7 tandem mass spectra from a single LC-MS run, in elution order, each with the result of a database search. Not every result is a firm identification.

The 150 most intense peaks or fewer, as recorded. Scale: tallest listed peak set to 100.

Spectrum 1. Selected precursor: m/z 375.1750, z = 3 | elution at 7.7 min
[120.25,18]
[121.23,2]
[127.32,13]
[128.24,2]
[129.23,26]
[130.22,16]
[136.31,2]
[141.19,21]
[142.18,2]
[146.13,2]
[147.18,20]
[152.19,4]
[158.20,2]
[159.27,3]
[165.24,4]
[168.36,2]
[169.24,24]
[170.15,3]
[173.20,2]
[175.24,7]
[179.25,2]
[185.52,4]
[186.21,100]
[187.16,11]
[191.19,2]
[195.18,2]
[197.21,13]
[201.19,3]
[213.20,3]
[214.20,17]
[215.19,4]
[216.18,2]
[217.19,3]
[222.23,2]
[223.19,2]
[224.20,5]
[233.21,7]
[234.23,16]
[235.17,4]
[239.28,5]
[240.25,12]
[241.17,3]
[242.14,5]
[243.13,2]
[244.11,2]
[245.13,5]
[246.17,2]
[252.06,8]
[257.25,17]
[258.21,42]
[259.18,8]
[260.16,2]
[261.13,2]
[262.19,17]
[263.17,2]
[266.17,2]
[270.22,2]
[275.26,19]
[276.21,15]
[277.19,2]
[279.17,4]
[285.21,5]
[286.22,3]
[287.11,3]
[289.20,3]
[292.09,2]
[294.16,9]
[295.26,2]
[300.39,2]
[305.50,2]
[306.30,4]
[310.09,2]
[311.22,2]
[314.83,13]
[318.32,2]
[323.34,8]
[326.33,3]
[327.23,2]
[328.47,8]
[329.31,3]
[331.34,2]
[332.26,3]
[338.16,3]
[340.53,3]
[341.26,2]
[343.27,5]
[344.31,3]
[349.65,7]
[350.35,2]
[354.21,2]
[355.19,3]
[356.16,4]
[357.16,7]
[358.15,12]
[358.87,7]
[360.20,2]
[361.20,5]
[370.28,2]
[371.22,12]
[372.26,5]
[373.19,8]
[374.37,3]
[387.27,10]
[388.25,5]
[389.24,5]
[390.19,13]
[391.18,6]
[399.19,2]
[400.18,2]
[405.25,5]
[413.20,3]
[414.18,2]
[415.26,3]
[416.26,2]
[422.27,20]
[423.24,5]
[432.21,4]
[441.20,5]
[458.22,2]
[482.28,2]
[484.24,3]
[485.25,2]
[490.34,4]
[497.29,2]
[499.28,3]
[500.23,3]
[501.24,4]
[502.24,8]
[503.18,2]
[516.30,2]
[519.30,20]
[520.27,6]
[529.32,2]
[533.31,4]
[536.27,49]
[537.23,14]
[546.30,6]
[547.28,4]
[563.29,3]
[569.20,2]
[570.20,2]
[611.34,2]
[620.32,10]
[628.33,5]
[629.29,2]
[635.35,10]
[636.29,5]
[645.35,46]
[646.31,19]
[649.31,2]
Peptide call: C(cam)PIC(cam)PMAFK [0.55]; something else [0.45]
Fragment ions:
m/z 186.21: b3^2+
m/z 258.21: b2
m/z 147.18: y1
m/z 120.25: imm. F
m/z 314.83: b5^2+
m/z 371.22: b3
m/z 294.16: y2
m/z 628.33: b5
m/z 629.29: b5 13C

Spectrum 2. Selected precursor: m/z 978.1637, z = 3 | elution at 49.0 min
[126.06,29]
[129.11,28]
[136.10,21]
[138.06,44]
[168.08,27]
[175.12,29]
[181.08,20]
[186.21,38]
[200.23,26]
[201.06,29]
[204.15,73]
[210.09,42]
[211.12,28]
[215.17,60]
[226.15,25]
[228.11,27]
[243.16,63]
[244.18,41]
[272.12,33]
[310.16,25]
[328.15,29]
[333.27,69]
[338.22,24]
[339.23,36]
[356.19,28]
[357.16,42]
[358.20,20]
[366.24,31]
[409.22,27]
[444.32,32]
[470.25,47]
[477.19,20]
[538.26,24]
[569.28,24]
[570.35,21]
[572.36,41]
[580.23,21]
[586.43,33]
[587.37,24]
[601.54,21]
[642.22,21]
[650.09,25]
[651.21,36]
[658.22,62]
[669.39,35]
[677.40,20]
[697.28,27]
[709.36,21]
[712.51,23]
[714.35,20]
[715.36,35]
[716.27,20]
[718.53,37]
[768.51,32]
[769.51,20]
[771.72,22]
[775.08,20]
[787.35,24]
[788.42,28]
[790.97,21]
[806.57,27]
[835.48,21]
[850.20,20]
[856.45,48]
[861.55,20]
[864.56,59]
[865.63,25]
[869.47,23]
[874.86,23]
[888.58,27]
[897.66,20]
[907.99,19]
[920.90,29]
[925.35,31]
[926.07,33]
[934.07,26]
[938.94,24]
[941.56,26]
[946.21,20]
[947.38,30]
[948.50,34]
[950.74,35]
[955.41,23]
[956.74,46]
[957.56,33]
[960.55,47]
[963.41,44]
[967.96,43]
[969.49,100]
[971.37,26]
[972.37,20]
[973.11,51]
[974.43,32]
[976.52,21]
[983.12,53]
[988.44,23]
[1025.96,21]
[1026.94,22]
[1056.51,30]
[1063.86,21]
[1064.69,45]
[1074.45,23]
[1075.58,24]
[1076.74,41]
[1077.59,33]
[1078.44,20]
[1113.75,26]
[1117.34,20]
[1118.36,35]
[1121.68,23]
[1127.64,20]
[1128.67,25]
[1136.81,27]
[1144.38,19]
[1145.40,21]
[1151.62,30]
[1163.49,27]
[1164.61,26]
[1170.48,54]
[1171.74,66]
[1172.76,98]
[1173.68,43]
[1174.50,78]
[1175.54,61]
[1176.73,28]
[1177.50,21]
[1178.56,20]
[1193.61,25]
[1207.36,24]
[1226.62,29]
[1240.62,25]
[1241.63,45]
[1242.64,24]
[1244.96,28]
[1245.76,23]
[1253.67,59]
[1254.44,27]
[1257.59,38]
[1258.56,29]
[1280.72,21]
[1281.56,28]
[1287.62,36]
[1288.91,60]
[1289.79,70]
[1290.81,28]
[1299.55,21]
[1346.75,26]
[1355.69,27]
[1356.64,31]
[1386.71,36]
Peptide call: ELIAYSQYPRPSDIPQWNSDKPSLK [0.99]
Fragment ions:
m/z 243.16: b2
m/z 215.17: a2
m/z 1253.67: y21^2+
m/z 983.12: y17^2+
m/z 856.45: y15^2+
m/z 1064.69: y18^2+
m/z 572.36: y5
m/z 444.32: y4
m/z 328.15: a3
m/z 129.11: y1-H2O
m/z 788.42: b7-NH3
m/z 356.19: b3
m/z 409.22: b4-H2O
m/z 888.58: y8
m/z 1128.67: y19^2+
m/z 787.35: b7-H2O
m/z 338.22: b3-H2O
m/z 1074.45: y9
m/z 136.10: imm. Y
m/z 1299.55: y11
m/z 677.40: b6

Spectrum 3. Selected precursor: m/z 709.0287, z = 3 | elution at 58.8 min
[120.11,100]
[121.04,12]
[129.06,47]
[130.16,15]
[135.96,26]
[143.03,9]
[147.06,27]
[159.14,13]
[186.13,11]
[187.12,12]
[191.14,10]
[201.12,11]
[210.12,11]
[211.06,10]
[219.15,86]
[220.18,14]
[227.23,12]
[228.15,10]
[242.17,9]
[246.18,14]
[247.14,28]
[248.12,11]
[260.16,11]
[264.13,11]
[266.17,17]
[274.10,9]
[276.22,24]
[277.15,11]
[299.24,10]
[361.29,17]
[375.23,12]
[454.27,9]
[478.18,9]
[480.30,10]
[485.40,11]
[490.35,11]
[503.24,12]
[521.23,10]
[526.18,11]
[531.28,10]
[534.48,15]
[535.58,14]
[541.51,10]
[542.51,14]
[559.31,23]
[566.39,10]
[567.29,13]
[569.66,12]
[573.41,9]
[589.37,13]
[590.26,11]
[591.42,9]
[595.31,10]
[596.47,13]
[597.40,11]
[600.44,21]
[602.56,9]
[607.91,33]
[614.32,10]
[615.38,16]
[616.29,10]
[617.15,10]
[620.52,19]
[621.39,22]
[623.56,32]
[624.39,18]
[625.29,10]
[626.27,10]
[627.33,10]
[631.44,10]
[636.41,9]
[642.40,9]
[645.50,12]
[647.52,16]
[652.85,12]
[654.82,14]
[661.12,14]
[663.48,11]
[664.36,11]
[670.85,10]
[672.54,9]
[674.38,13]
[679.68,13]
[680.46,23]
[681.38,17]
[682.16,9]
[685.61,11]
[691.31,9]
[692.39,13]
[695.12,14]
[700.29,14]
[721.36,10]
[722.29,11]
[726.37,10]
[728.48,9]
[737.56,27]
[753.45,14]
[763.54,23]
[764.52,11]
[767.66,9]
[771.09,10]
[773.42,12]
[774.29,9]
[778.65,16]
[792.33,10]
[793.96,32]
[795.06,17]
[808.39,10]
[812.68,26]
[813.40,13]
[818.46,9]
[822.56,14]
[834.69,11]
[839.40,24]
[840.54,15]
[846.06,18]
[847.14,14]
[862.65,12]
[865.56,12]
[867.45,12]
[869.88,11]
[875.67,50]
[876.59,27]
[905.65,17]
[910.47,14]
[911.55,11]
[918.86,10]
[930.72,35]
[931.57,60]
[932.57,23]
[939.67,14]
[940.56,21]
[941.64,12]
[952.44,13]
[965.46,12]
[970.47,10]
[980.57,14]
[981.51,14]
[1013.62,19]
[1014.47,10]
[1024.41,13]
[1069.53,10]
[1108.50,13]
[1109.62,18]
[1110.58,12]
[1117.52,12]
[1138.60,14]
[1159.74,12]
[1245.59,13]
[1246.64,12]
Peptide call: VC(cam)ILLDTSGSM(ox)GPYLQQVK [0.90]
Fragment ions:
m/z 931.57: b17-H2O^2+
m/z 875.67: y7
m/z 129.06: y1-H2O
m/z 147.06: y1
m/z 940.56: b17^2+
m/z 1013.62: y18^2+
m/z 615.38: y5
m/z 246.18: y2
m/z 674.38: b13^2+
m/z 260.16: b2
m/z 480.30: b9^2+

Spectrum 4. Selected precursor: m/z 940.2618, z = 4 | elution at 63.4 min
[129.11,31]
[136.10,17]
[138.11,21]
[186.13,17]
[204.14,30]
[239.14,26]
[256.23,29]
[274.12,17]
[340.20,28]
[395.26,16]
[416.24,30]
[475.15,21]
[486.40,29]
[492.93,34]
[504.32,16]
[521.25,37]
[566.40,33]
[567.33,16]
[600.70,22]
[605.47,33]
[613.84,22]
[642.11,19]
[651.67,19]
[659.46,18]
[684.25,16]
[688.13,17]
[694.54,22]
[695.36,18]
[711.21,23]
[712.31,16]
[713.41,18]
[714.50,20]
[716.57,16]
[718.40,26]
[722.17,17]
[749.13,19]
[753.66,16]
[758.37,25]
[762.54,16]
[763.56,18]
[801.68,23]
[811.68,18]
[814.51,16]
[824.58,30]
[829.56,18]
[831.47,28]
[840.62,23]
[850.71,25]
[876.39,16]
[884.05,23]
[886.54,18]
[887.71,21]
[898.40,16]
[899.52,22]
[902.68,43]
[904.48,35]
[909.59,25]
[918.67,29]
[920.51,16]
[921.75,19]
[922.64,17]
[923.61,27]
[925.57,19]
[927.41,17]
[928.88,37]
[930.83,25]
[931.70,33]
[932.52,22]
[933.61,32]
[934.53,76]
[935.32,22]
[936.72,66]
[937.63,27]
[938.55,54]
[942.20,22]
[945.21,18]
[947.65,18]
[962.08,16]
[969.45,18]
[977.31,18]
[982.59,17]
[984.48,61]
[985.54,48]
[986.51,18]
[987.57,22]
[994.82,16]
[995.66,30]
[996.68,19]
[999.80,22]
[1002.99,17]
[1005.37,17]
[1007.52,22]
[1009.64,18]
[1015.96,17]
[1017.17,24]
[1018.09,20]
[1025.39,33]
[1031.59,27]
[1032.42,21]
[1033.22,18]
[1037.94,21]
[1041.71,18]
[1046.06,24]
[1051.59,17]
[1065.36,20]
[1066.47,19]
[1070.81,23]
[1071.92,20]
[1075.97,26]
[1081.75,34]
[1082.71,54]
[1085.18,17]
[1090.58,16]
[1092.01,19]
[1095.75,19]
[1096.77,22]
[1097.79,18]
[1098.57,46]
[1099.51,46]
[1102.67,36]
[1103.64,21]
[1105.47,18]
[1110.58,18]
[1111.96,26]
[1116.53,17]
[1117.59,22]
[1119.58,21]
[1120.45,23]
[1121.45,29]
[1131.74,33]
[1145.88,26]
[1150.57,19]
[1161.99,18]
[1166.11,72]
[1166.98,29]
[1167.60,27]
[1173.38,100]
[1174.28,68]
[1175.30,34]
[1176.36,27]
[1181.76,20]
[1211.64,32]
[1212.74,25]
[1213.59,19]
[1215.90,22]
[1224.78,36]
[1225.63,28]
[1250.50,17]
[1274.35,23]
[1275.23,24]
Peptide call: KEHITLDTLSYSSYKVPSLVSVVINPELQTPATK [0.99]
Fragment ions:
m/z 984.48: y9
m/z 985.54: y9 13C
m/z 1098.57: y10
m/z 1224.78: b22^2+
m/z 1025.39: b18^2+
m/z 1131.74: b20^2+
m/z 933.61: b16^2+
m/z 1211.64: y11
m/z 129.11: y1-H2O
m/z 416.24: y4
m/z 1212.74: y11 13C
m/z 758.37: y7
m/z 1274.35: b23^2+
m/z 136.10: imm. Y
m/z 1051.59: b9
m/z 920.51: b8-H2O
m/z 395.26: b3

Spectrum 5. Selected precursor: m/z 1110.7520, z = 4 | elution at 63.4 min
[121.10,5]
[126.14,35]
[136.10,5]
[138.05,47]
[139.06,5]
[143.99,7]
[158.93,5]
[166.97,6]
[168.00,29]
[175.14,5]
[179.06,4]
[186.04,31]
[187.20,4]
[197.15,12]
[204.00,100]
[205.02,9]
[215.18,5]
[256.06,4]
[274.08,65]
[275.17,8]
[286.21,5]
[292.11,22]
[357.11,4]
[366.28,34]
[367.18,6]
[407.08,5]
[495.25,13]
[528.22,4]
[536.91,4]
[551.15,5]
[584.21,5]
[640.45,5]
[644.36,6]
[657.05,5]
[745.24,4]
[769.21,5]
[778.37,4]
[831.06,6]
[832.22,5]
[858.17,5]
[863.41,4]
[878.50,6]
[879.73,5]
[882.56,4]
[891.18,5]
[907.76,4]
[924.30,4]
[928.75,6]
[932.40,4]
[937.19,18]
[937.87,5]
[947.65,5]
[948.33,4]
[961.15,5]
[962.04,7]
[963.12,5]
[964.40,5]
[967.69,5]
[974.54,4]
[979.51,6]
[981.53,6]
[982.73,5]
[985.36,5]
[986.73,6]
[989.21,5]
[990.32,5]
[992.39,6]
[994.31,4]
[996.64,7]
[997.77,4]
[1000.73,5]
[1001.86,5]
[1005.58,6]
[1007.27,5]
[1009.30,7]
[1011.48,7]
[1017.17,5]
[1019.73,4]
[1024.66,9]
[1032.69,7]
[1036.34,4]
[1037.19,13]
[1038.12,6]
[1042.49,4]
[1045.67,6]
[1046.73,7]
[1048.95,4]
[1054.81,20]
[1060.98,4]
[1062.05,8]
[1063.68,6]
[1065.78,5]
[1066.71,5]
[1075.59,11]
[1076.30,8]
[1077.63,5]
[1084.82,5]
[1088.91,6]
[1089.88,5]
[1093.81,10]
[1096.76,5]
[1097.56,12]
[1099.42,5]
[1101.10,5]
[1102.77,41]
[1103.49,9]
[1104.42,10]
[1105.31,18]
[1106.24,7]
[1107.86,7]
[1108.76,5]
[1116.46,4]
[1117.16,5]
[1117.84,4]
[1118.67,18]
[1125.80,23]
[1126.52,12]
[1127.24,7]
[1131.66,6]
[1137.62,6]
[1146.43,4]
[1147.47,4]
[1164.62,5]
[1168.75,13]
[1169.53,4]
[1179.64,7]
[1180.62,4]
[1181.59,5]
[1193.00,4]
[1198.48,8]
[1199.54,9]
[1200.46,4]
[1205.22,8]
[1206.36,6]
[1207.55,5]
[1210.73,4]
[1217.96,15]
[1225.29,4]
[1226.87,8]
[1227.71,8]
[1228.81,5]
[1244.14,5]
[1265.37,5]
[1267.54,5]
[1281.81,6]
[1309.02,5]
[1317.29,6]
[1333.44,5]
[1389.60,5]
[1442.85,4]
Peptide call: QMPVEMSRPAVPLLNSNNEKMSDPNM(ox)EANSHYGHNDDVR [0.80]; QMPVEMSRPAVPLLNSNNEKM(ox)SDPNMEANSHYGHNDDVR [0.10]; something else [0.10]
Fragment ions under the best match:
m/z 274.08: y2
m/z 138.05: y2^2+
m/z 1102.77: y19^2+
m/z 1054.81: b19^2+
m/z 1105.31: y29^3+
m/z 1118.67: b20^2+
m/z 1199.54: y10
m/z 1227.71: b22^2+
m/z 175.14: y1
m/z 136.10: imm. Y
m/z 1200.46: y10 13C
m/z 357.11: b3

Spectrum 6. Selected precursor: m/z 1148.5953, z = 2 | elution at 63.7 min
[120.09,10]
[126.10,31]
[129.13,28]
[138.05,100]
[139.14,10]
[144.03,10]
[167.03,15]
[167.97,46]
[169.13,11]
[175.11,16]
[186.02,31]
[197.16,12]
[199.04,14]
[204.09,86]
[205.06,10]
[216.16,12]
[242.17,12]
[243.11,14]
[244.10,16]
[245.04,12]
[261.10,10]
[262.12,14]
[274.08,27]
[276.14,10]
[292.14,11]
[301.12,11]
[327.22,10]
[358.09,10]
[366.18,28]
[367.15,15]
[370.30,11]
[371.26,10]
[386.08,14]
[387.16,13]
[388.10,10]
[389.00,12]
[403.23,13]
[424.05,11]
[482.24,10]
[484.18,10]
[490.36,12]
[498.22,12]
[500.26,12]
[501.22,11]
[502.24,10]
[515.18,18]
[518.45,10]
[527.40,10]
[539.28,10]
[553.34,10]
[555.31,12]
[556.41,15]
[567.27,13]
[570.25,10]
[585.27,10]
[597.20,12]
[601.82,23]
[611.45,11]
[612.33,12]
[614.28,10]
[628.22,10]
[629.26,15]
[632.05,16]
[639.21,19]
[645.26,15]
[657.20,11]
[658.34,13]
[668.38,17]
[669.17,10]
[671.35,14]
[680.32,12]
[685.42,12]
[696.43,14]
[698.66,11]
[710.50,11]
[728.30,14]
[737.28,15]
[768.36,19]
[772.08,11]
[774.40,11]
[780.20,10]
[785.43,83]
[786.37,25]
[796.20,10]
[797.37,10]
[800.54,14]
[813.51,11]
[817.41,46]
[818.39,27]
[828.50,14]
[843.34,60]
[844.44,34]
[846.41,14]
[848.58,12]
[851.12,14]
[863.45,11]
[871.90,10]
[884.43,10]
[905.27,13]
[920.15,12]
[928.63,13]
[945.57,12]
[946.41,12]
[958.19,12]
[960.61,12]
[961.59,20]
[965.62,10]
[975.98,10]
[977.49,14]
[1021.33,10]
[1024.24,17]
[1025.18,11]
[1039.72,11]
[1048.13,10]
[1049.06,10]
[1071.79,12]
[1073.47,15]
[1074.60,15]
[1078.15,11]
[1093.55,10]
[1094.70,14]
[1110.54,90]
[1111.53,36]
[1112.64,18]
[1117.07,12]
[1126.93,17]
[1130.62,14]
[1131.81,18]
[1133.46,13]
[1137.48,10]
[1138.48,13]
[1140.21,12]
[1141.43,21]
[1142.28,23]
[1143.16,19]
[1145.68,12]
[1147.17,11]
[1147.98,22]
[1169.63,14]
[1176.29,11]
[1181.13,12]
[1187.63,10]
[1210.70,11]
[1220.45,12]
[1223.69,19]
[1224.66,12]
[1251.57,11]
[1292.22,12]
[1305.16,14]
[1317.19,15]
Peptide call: TNLDGMITVQLPEVPANENIK [0.90]
Fragment ions:
m/z 1110.54: y10
m/z 785.43: y7
m/z 1111.53: y10 13C
m/z 129.13: y1-H2O
m/z 786.37: y7 13C
m/z 1223.69: y11
m/z 1073.47: b10
m/z 1169.63: b11-NH3
m/z 846.41: b8
m/z 199.04: b2-NH3
m/z 728.30: b7-NH3
m/z 216.16: b2
m/z 945.57: b9
m/z 1224.66: y11 13C
m/z 301.12: a3
m/z 484.18: b5-NH3
m/z 614.28: b6-H2O
m/z 884.43: y8

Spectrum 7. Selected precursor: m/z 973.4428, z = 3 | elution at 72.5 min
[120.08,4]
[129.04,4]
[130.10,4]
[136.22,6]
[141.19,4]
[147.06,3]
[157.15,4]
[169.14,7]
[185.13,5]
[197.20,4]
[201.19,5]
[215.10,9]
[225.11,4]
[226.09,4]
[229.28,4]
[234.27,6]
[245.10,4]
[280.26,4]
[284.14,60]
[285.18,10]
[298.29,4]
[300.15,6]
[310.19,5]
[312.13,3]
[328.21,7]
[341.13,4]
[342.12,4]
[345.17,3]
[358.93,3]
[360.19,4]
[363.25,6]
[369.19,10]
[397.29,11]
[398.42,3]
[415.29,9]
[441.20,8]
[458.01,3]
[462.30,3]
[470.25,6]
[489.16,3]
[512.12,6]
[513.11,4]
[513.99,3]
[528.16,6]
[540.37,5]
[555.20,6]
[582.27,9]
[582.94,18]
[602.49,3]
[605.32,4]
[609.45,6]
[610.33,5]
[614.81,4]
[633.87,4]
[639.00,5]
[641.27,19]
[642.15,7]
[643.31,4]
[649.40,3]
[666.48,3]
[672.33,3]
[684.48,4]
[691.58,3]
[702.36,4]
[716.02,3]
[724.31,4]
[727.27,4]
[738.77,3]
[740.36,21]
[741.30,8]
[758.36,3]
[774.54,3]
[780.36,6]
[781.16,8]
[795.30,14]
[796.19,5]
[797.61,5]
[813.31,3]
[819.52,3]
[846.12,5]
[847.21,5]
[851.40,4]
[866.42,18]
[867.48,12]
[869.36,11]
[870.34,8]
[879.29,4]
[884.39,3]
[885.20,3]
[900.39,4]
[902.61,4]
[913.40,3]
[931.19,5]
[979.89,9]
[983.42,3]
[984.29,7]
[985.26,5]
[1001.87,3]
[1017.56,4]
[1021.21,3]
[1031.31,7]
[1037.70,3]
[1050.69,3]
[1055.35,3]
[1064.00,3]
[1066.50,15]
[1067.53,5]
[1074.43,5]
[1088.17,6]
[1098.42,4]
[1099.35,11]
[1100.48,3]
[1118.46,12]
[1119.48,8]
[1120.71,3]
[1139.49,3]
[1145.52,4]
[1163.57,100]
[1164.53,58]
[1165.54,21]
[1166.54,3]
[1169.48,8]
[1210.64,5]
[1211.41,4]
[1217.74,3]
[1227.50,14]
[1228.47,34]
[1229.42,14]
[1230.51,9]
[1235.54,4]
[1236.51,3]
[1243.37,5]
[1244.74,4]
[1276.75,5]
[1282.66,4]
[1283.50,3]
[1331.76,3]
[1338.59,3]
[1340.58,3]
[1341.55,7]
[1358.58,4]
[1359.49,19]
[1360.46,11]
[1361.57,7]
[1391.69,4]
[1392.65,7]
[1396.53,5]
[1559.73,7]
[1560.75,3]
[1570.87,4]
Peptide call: AEPAGSAVPAQSRPC(cam)VDC(cam)HAFEFMQR [0.90]
Fragment ions:
m/z 740.36: b15^2+
m/z 1359.49: y24^2+
m/z 1066.50: b12
m/z 1118.46: y18^2+
m/z 369.19: b4
m/z 781.16: b16-H2O^2+
m/z 780.36: b9
m/z 201.19: b2
m/z 1067.53: b12 13C
m/z 298.29: b3
m/z 851.40: b10
m/z 120.08: imm. F
m/z 1340.58: y10

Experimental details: Species of origin: Homo sapiens. CSF (1 mL) taken before anesthetic administration, centrifuged within one hour, stored at -80 °C; label-free LC-MS/MS on an Orbitrap Fusion Lumos. Sample conditions: material: cerebrospinal fluid. Proteolysis: trypsin. Measurements were performed with Orbitrap Fusion Lumos as the instrument. Fragments were measured at unit resolution, so match them within 0.5 m/z.